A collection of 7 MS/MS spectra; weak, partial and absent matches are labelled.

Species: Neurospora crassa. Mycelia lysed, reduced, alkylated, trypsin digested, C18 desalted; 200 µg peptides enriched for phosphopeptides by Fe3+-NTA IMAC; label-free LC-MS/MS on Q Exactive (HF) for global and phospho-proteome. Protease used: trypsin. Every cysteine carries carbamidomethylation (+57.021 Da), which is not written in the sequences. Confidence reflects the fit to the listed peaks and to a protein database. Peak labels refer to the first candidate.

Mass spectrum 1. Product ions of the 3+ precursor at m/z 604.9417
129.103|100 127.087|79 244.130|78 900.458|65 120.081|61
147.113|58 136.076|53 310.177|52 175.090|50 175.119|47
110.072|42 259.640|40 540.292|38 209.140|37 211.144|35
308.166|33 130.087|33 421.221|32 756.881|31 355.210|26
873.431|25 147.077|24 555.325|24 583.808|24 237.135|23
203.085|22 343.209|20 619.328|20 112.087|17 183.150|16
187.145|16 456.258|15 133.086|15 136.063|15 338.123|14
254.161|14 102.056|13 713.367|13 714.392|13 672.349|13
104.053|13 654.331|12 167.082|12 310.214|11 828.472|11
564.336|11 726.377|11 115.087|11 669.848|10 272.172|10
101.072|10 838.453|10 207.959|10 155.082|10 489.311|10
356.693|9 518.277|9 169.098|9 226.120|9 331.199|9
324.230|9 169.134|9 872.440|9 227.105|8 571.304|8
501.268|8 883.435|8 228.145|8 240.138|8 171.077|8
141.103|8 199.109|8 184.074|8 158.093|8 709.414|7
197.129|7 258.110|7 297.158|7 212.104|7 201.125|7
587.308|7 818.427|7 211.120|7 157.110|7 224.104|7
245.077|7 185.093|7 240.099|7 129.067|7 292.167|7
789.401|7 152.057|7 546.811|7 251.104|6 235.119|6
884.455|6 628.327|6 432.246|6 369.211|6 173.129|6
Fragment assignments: 104.053 [immonium M], 112.087 [immonium R-NH3], 120.081 [immonium F], 157.110 [y1-H2O], 158.093 [y1-NH3], 175.090 [a2], 175.119 [y1], 203.085 [b2], 254.161 [y2-H2O], 272.172 [y2], 355.210 [y6^2], 456.258 [y4], 540.292 [y10-H3PO4^2], 583.808 [y11-H3PO4^2], 619.328 [y12-H3PO4^2], 669.848 [y13-H3PO4^2], 709.414 [y6], 713.367 [y14-H3PO4^2], 756.881 [y15-H3PO4^2]
Putative peptide: AMSSTASPFGS[Phospho]PRPSPR - 0.95
PTMs: phosphorylation on S11 | Cleavages seen: 5 of 16 | Species: Neurospora crassa

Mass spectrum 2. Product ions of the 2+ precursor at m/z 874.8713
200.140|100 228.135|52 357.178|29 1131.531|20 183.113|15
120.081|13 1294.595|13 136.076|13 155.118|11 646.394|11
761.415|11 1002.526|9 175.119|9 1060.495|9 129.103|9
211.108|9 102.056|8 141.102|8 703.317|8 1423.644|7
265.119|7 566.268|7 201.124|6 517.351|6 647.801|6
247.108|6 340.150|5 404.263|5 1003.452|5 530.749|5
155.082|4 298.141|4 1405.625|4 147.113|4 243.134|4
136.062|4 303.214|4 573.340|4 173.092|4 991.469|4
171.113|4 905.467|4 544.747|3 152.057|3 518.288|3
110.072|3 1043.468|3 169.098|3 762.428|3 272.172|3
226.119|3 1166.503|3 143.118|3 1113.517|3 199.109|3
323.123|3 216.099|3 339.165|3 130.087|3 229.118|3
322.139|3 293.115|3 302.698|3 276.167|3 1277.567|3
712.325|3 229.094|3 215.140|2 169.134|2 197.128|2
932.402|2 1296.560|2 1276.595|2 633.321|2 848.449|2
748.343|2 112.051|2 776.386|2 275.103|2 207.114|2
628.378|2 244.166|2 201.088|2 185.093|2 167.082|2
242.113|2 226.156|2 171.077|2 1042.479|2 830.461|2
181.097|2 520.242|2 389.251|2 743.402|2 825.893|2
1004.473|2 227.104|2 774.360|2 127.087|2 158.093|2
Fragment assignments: 102.056 [immonium E], 129.103 [y1-H2O], 130.087 [y1-NH3], 136.076 [immonium Y], 147.113 [y1], 197.128 [internal LT-H2O], 200.140 [a2], 211.108 [b2-NH3], 215.140 [internal LT], 228.135 [b2], 243.134 [internal IE], 265.119 [internal EY-CO], 275.103 [internal EY-H2O], 293.115 [internal EY], 303.214 [y2], 339.165 [b3-H2O], 340.150 [b3-NH3], 357.178 [b3], 404.263 [y3], 517.351 [y4], 520.242 [b4], 530.749 [y9-H3PO4^2], 566.268 [y10-H3PO4^2], 628.378 [y5-H2O], 646.394 [y5], 647.801 [y11-H3PO4^2], 712.325 [y12-H3PO4^2], 743.402 [y6-H2O], 761.415 [y6], 825.893 [parent-H3PO4^2], 991.469 [y8], 1060.495 [y9-H3PO4], 1131.531 [y10-H3PO4], 1294.595 [y11-H3PO4], 1423.644 [y12-H3PO4]
Putative peptide: NIEYAS[Phospho]DDDELTRK - 0.99
PTMs: phosphorylation on S6 | Cleavages seen: 10 of 13 | Species: Neurospora crassa

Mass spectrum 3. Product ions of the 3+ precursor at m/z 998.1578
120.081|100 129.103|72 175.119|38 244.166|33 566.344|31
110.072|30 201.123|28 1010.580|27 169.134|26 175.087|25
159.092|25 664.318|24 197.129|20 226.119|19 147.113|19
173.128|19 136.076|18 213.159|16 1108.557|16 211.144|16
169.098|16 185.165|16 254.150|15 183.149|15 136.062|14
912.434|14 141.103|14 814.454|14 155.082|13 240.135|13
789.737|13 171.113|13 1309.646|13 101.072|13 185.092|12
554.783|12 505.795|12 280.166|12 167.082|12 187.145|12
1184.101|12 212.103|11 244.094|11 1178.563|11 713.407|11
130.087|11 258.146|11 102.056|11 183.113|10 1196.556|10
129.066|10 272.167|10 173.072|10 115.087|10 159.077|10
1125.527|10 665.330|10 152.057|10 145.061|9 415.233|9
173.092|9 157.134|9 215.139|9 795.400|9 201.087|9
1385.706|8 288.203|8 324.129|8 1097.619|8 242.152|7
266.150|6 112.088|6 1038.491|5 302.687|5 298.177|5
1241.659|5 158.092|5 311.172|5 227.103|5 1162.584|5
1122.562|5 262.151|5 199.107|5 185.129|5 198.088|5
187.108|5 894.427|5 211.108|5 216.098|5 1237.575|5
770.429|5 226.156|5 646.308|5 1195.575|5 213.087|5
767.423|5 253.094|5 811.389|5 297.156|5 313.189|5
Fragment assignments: 110.072 [immonium H], 112.088 [immonium R-NH3], 120.081 [immonium F], 129.103 [y1-H2O], 130.087 [y1-NH3], 145.061 [b2], 147.113 [y1], 226.156 [y2-H2O], 240.135 [internal SLG-H2O], 244.094 [internal DGA], 244.166 [y2], 258.146 [internal SLG], 280.166 [internal PVT-H2O], 298.177 [internal PVT], 313.189 [y3-H3PO4], 324.129 [internal AHD], 505.795 [y9-H3PO4^2], 554.783 [y9^2], 566.344 [y5-H3PO4], 646.308 [y5-H2O], 664.318 [y5], 713.407 [y6-H3PO4], 811.389 [y6], 814.454 [y7-H3PO4], 894.427 [y7-H2O], 912.434 [y7], 1010.580 [y9-H3PO4], 1038.491 [b11], 1097.619 [y10-H3PO4], 1108.557 [y9], 1125.527 [b12], 1196.556 [b13], 1241.659 [y12-H3PO4], 1309.646 [b14], 1385.706 [y14-H3PO4]
Putative peptide: GSDGATLAHDLSALSLGSGSSPVTFPRS[Phospho]PK - 0.90
PTMs: phosphorylation on S28 | Cleavages seen: 11 of 29 | Species: Neurospora crassa

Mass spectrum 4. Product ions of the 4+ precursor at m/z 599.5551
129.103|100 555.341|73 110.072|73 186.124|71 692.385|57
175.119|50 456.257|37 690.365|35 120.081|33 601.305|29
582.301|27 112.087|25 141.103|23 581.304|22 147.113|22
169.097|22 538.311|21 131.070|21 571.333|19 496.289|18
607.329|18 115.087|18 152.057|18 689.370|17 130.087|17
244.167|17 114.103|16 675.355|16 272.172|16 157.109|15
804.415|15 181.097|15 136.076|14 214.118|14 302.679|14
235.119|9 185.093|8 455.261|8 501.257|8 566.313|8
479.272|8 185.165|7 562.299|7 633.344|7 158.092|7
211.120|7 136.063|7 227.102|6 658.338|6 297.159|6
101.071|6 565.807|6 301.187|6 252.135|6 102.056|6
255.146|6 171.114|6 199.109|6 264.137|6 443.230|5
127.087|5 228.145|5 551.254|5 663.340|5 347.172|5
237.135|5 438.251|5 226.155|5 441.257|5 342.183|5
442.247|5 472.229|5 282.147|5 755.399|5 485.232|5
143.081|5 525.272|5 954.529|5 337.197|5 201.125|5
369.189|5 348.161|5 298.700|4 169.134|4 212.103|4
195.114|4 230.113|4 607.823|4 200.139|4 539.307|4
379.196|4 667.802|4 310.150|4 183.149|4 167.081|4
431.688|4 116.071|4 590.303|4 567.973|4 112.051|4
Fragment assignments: 110.072 [immonium H], 112.087 [immonium R-NH3], 157.109 [y1-H2O], 158.092 [y1-NH3], 175.119 [y1], 186.124 [a2], 214.118 [b2], 252.135 [internal PPG], 255.146 [y2-NH3], 272.172 [y2], 282.147 [internal PSP], 297.159 [y5^2], 438.251 [y4-H2O], 441.257 [b4], 456.257 [y4], 538.311 [b5], 565.807 [y10^2], 566.313 [y10^2 iso1], 607.329 [y11-H3PO4^2], 675.355 [b7-NH3], 690.365 [y6], 692.385 [b7], 804.415 [y7]
Putative peptide: NVARPPGPPPTT[Phospho]PTKNPHPSPR - 0.95
PTMs: phosphorylation on T12 | Cleavages seen: 11 of 21 | Species: Neurospora crassa

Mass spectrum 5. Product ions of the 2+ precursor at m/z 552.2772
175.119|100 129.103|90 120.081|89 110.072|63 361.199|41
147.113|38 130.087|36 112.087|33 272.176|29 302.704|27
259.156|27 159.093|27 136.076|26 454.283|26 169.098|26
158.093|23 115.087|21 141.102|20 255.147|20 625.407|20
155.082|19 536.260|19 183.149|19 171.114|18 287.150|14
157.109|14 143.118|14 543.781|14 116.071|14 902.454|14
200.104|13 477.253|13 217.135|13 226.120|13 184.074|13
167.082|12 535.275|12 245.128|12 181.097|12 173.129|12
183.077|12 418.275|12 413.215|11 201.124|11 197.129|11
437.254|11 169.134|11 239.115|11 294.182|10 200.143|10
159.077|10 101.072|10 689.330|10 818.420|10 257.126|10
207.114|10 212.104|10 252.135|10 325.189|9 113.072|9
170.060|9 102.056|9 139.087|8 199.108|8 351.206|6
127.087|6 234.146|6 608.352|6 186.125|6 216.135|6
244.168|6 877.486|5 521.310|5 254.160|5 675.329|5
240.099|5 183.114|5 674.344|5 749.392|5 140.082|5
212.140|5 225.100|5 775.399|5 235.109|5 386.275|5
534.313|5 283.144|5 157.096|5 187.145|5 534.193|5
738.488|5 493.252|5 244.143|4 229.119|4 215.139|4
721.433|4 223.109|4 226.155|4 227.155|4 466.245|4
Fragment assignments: 120.081 [immonium F], 129.103 [y1-H2O], 130.087 [y1-NH3], 147.113 [y1], 199.108 [b2-NH3], 216.135 [b2], 294.182 [y2], 351.206 [y3], 521.310 [y5], 721.433 [y7], 877.486 [y9-H3PO4]
Putative peptide: KSS[Phospho]SLGLGFK - 0.70 / KSSS[Phospho]LGLGFK - 0.15 / KS[Phospho]SSLGLGFK - 0.05
Same sequence; the site is what is uncertain.
Species: Neurospora crassa

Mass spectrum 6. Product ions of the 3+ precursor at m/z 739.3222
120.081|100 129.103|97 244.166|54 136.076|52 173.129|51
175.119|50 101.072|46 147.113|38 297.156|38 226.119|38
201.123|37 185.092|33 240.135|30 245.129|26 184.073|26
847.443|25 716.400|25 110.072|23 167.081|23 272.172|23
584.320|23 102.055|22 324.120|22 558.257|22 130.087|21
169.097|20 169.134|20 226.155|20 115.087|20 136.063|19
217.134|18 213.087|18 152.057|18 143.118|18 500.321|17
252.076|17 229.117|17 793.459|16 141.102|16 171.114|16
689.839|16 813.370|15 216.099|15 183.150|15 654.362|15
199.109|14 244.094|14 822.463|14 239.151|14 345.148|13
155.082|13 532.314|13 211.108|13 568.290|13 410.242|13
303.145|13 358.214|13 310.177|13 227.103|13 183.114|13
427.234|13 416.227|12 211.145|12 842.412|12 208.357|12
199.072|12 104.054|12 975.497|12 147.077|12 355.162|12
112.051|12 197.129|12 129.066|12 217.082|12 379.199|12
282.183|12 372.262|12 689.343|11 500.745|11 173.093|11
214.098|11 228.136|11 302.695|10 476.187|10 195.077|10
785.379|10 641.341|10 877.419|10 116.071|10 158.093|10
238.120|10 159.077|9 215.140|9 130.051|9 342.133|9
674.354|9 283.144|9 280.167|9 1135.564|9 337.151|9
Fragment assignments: 101.072 [immonium Q], 102.055 [immonium E], 104.054 [immonium M], 120.081 [immonium F], 129.103 [y1-H2O], 130.087 [y1-NH3], 147.113 [y1], 185.092 [a2], 195.077 [b2-H2O], 213.087 [b2], 226.155 [y2-H2O], 227.103 [b4-NH3^2], 244.166 [y2], 324.120 [b3-H2O], 342.133 [b3], 372.262 [y3], 500.321 [y4], 716.400 [y6], 813.370 [b7], 847.443 [y7], 975.497 [y8]
Putative peptide: DPEKDDINS[Phospho]FQMTDQKPK - 0.99
PTMs: phosphorylation on S9 | Cleavages seen: 10 of 17 | Species: Neurospora crassa

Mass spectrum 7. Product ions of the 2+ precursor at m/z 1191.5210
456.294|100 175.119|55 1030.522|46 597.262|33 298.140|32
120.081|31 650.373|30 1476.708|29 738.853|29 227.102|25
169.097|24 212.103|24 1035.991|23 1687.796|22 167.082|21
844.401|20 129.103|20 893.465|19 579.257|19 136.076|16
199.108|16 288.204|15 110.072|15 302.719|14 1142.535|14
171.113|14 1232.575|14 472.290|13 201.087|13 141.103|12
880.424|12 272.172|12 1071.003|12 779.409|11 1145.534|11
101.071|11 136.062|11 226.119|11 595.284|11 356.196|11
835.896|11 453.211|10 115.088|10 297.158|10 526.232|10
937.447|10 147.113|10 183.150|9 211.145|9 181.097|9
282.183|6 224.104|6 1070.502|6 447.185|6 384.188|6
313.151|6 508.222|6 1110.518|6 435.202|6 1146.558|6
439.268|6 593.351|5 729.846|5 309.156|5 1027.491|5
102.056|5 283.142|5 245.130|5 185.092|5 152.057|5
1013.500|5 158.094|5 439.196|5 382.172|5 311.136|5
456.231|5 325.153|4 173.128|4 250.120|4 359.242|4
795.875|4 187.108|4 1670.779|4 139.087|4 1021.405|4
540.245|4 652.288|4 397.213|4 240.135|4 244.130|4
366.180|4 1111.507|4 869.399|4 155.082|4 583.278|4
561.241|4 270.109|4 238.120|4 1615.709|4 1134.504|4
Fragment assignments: 102.056 [immonium E], 110.072 [immonium H], 120.081 [immonium F], 141.103 [internal AP-CO], 158.094 [y1-NH3], 169.097 [internal AP], 171.113 [internal PT-CO], 175.119 [y1], 181.097 [internal PT-H2O], 199.108 [internal PT], 212.103 [internal PN], 226.119 [internal GAP], 245.130 [internal PF], 282.183 [internal PAL], 283.142 [internal APN], 288.204 [y2], 309.156 [internal PNP], 311.136 [b4-H3PO4], 313.151 [internal PTGG], 359.242 [y3], 384.188 [internal PTGGA], 439.268 [y4-NH3], 447.185 [internal PFSD], 456.294 [y4], 526.232 [b7-H3PO4], 593.351 [y5], 597.262 [b8-H3PO4], 650.373 [y6], 729.846 [y13-H2O^2], 738.853 [y13^2], 779.409 [y7], 795.875 [y14^2], 835.896 [y15-NH3^2], 844.401 [y15^2], 893.465 [y8], 1013.500 [y9-NH3], 1027.491 [y20-NH3^2], 1030.522 [y9], 1035.991 [y20^2], 1070.502 [y21-H3PO4^2], 1071.003 [y21-H3PO4^2 iso1], 1142.535 [parent-H3PO4^2], 1145.534 [y10], 1232.575 [y11], 1476.708 [y13], 1670.779 [y15-NH3], 1687.796 [y15]
Putative peptide: SGS[Phospho]PTGGAPNPFSDHNEGHPALR - 0.95
PTMs: phosphorylation on S3 | Cleavages seen: 15 of 22 | Species: Neurospora crassa